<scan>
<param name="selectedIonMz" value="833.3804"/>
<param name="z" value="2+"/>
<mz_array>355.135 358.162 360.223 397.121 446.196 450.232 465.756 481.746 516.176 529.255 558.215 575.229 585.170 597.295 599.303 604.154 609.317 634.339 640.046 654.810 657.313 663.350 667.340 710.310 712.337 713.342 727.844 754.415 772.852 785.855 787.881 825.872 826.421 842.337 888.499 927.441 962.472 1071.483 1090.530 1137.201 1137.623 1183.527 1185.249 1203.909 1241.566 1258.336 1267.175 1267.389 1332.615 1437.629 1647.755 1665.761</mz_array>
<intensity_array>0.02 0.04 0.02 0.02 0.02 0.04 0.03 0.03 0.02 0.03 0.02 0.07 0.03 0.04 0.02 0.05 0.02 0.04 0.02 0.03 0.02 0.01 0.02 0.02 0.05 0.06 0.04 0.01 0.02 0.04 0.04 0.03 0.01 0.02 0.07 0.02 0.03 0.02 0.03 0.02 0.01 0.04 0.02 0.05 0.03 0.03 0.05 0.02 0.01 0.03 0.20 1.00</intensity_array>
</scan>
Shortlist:
- EVESMGAHLN(+0.98)AYSTR, probability 70%
- none of these, probability 30%
Annotation:
mz,ion
597.295,y5
712.337,y6
962.472,y8
481.746,y8^2
1090.530,y10
654.810,y12^2
1437.629,y13
358.162,b3
710.310,y13-H2O^2
558.215,b5-H2O
1665.761,prec

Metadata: The sample derives from Homo sapiens. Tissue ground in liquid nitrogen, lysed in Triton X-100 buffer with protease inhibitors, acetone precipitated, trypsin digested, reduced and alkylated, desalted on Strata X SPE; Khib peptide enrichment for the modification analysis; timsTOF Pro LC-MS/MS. Peptides were produced with trypsin as the protease. Spectra from timsTOF Pro. The software merged each recognised isotope cluster into one peak at charge 1.